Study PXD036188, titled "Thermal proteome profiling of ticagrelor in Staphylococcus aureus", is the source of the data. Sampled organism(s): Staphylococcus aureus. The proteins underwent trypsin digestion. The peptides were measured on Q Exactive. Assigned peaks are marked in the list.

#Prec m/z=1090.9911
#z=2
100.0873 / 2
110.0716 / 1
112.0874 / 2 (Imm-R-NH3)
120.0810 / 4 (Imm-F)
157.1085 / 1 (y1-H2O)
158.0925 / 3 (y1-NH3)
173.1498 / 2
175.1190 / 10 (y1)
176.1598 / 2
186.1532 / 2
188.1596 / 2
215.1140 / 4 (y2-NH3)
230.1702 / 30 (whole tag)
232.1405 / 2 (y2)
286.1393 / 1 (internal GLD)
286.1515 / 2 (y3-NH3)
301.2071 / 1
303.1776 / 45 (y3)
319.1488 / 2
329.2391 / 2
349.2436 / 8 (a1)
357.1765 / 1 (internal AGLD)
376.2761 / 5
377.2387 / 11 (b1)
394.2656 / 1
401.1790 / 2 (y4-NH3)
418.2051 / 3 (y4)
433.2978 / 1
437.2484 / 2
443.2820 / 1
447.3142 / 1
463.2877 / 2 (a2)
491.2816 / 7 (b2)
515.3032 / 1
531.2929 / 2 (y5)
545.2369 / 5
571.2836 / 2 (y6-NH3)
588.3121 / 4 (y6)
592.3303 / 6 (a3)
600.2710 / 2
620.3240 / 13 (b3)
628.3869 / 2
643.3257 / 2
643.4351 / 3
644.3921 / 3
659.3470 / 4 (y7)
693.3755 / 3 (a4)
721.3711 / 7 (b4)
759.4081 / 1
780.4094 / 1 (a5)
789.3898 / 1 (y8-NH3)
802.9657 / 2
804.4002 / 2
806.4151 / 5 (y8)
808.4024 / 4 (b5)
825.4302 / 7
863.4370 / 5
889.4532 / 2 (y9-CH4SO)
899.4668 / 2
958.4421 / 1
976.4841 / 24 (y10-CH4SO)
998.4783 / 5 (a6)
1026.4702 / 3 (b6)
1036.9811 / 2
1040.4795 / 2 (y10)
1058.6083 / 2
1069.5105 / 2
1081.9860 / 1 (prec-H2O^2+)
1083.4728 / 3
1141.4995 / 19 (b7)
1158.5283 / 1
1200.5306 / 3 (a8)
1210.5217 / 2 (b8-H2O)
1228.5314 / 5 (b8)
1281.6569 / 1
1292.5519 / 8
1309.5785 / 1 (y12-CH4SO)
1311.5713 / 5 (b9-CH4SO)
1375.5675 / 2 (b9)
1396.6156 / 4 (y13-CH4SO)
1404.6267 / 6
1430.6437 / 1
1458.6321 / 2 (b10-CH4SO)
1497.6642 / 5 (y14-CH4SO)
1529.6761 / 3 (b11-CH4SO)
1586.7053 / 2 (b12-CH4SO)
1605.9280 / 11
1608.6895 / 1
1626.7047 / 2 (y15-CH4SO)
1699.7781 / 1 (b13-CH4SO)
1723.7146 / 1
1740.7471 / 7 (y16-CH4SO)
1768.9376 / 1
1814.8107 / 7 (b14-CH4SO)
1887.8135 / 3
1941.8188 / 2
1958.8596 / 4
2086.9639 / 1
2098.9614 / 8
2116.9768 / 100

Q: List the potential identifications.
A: (tmt)-FNETSW(diox)DSM(ox)FAGLDAGR, probability 90%